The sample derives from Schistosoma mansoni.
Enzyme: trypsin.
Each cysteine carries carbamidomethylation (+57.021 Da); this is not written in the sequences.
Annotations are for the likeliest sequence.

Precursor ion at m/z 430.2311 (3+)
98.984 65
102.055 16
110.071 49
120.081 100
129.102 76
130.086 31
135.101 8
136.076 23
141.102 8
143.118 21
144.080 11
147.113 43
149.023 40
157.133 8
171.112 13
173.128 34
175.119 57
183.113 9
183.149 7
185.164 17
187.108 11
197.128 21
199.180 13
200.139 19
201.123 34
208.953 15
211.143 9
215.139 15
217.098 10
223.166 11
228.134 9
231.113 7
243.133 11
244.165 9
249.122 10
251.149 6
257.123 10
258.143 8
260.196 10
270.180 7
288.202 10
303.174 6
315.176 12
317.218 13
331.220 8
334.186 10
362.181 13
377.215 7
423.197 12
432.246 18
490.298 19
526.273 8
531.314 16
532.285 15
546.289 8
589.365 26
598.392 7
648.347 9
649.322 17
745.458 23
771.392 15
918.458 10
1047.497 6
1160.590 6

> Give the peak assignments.
120.081: immonium F | 175.119: y1 | 102.055: immonium E | 771.392: y6 | 918.458: y7 | 526.273: y4-17 | 331.220: y2 | 1047.497: y8 | 1160.590: y9

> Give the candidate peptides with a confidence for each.
KIEFPMPDRR 0.99
Further peaks fit a co-eluting peptide: LGVVLTTR (2+), giving 171.112: b2 | 270.180: b3 | 377.215: y3 | 490.298: y4 | 589.365: y5 | 745.458: y7